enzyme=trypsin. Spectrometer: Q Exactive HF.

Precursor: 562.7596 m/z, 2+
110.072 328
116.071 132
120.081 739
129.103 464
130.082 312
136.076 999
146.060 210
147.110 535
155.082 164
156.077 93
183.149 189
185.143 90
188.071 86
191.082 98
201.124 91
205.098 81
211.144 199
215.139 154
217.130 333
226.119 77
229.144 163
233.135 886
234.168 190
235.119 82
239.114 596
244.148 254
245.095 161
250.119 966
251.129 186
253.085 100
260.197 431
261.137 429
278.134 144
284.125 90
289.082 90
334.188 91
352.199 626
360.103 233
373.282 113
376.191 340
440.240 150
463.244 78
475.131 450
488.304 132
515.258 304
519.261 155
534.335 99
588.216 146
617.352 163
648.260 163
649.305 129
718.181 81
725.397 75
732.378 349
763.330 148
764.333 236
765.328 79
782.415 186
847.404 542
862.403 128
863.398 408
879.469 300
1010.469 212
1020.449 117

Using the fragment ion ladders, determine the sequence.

Precursor m/z 562.7596, charge 2+, neutral mass 1123.505 Da.

In the y series, reading runs from the C-terminus and begins at water plus a proton (19.018):
y2 260.197: +241.179 = a gap that could be K + L/I
y3 373.282: +113.085 = L/I
y4 488.304: +115.022 = D
y5 617.352: +129.048 = E
y6 732.378: +115.026 = D
y7 847.404: +115.026 = D
y8 1010.469: +163.065 = Y
MH+ minus the last y ion: 114.04 = N

Partial sequence: NYDDEDL{241.179}. Each L may be isoleucine.

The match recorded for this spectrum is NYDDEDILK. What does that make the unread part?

LK accounts for the 241.179 gap (calc. 241.179).
Calculated mass 1123.503 Da; observed 1123.505 Da.

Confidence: confident, 99%
Annotated peaks: 129.103 y1-H2O, 136.076 immonium Y, 250.119 a2, 260.197 y2, 360.103 int. DDE, 373.282 y3, 475.131 int. DDED, 488.304 y4, 617.352 y5, 732.378 y6, 847.404 y7, 1010.469 y8